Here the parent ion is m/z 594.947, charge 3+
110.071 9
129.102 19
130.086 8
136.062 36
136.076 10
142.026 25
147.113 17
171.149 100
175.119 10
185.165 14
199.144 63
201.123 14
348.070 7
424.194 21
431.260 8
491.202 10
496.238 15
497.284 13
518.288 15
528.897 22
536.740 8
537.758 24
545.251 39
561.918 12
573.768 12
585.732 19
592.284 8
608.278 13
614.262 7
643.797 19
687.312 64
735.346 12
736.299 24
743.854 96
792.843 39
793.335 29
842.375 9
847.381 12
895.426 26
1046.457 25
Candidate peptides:
#1 VVISAS(ph)HNPHDDNGIK, very high
Calculated monoisotopic mass: 1781.8098 Da
Matched intensity: 63%
Cleavages seen: 7 of 15
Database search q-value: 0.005
Taxon: Pseudomonas aeruginosa
Precursor neutral mass: 1781.819 Da
Peptide ends: one end was not made by the enzyme
Peak identities: 171.149 is a2+; 743.854 is y14-H3PO4++; 687.312 is y13-H3PO4++; 199.144 is b2+; 792.843 is y14++; 895.426 is y8+; 736.299 is y13++; 528.897 is y14+++; 643.797 is y12-H3PO4++; 129.102 is y1-H2O+; 147.113 is y1+; 201.123 is int(IS); 608.278 is y11-H3PO4++; 561.918 is y15+++; 573.768 is y10++; 491.202 is y13+++; 842.375 is y15++; 110.071 is imm(H); 130.086 is y1-NH3+; 431.260 is y4+

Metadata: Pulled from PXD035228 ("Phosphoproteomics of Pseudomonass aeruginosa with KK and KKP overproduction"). The sample is from Pseudomonas aeruginosa PAO1. Sample conditions: strain: PAO1; genotype: overexpression of pfkA-pfkB-pfpC (KKP) from pHERD20T; treatment: L-arabinose induction; medium: LB with ampicillin. The protein sample was treated with trypsin for digestion. Instrument: Q Exactive HF; fragmentation: HCD.